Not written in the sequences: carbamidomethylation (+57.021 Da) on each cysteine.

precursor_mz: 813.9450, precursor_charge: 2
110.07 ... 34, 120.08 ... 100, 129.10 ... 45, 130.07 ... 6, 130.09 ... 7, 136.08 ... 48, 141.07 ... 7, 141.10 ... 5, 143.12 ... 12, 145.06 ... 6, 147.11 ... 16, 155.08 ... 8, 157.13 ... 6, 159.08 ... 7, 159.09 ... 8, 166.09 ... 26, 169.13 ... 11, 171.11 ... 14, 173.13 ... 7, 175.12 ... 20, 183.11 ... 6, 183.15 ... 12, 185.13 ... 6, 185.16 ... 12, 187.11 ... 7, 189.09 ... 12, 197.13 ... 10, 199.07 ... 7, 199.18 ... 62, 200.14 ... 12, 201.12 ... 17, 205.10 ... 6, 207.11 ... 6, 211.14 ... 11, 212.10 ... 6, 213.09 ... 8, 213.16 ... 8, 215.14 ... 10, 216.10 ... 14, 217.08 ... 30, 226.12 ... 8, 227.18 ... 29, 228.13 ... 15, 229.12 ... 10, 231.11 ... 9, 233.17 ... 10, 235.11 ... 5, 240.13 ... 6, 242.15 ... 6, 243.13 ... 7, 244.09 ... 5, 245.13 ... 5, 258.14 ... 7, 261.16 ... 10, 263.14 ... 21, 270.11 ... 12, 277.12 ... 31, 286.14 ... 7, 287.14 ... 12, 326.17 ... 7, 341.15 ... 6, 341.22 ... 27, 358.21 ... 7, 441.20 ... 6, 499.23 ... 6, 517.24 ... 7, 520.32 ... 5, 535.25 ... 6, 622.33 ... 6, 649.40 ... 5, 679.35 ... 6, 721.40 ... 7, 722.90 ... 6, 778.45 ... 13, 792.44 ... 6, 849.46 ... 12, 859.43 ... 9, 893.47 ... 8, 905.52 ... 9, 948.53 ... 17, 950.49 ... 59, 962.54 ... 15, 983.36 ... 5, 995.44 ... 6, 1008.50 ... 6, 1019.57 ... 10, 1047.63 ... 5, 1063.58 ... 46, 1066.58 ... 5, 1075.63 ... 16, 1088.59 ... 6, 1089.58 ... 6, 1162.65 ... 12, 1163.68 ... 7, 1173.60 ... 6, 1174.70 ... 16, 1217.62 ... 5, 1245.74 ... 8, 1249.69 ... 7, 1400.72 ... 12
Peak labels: 120.08 = immonium F; 199.18 = a(2); 110.07 = immonium H; 277.12 = y(2)-H2O; 227.18 = b(2); 341.22 = b(3); 166.09 = y(1); 1075.63 = b(10); 1174.70 = b(11); 962.54 = b(9); 1400.72 = y(13); 905.52 = b(8); 859.43 = y(8); 1245.74 = b(12); 258.14 = internal-VAS; 1173.60 = y(11); 240.13 = internal-VAS-H2O; 722.90 = b(14)-NH3^2+; 1047.63 = a(10)
Best match: IINLNSIHGLVASEF 99%
PTMs: none | Intensity explained: 32% | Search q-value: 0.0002 | Neutral mass: 1625.875 Da | Stretches of unproven order: N5-I7, S13-E14

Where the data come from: Proteolysis was carried out with trypsin. Run on Orbitrap Exploris 480, fragmented with HCD.